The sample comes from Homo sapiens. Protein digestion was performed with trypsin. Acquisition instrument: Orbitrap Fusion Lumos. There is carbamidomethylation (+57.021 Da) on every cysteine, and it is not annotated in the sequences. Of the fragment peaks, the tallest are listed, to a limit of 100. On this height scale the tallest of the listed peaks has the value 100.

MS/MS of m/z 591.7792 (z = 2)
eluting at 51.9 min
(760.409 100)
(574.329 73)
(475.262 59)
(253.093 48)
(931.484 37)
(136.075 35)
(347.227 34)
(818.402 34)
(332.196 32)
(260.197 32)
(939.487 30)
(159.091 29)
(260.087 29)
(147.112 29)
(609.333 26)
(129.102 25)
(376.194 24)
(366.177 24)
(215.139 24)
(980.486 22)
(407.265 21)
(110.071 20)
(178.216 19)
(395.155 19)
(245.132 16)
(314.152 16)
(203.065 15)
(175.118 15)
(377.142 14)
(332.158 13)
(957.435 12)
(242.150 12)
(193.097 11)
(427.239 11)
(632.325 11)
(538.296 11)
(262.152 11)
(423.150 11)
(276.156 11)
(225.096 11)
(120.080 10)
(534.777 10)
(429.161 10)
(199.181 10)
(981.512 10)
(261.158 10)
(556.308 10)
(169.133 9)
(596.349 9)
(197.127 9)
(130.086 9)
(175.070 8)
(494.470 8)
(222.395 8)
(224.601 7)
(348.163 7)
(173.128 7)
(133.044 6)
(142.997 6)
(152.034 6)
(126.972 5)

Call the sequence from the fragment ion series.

Neutral precursor mass: 1181.544 Da, from m/z 591.7792 at charge 2+.

y ions in order from the C-terminus, measured from water plus a proton (19.018):
y1 175.118: +156.100 = R
y3 376.194: +201.076 = a mass that would fit N + S
y4 475.262: +99.068 = V
y5 574.329: +99.067 = V
y6 760.409: +186.080 = W
y8 980.486: +220.077 = a mass that would fit G + Y
From the final y ion to the full peptide (MH+): 202.07 = a mass that would fit A + M, or D + S

b series (read from the N-terminus; start 1.007, a proton):
b2 203.065: +202.058 = a mass that would fit A + M, or D + S
b3 260.087: +57.022 = G
b4 423.150: +163.063 = Y

Partial sequence: [202.058]GYWVV[201.076]R.

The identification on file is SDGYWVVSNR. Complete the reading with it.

202.058: SD, 202.059 by calculation
201.076: SN, 201.075 by calculation
Its calculated mass is 1181.547 Da, and the precursor gives 1181.544.

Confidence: firm, 99%
Annotation:
ion	m/z
immonium Y	136.075
immonium W	159.091
a2	175.070
y1	175.118
b2	203.065
b3	260.087
y3	376.194
a4	395.155
b4	423.150
y4	475.262
y5	574.329
y6	760.409
y8	980.486